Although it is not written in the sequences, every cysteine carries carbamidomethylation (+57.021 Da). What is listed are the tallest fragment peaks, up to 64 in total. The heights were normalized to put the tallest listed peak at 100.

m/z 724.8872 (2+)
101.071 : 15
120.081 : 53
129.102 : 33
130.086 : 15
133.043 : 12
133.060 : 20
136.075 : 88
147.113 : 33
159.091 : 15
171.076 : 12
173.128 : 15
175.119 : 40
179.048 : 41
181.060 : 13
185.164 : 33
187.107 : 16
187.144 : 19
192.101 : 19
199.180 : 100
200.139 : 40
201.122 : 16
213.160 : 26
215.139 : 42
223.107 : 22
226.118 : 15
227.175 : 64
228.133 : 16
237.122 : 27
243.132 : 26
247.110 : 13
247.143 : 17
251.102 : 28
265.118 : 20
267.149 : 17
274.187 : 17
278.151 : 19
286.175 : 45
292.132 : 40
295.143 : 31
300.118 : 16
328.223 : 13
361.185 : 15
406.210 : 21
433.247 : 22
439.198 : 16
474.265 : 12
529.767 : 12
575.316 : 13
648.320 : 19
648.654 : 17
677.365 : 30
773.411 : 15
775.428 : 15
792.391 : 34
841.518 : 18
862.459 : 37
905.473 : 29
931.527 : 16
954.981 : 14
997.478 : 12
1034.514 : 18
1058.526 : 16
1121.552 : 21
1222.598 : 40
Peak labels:
mz,ion
147.113,y(1)
278.151,y(2)
406.210,y(3)
677.365,y(6)
792.391,y(7)
905.473,y(8)
1034.514,y(9)
1121.552,y(10)
1222.598,y(11)
227.175,b(2)
328.223,b(3)
129.102,y(1)-H2O
130.086,y(1)-NH3
199.180,a(2)
101.071,imm(Q)
Peptide: ILTSEIDGTIQMK
Reliability: high, 99%
Chemical formula: C62H109N15O22S
Calculated mass: 1447.7592 Da
Error: +0.4 ppm
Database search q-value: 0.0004
From protein: AP-4 complex subunit mu (AP4M, Q9SB50)
Location: 205-217
Taxon: Arabidopsis thaliana
Order taken from the database: G8-I10

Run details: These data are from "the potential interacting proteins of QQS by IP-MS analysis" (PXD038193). Sample source (organism): Arabidopsis thaliana. Sample details: material: anthers; time: flower stage 12-15; genotype: QQS overexpression (35S:QQS-GFP); extract: anti-GFP immunoprecipitation. Proteolytic enzyme: trypsin. Precursors were fragmented using HCD; instrument: LTQ.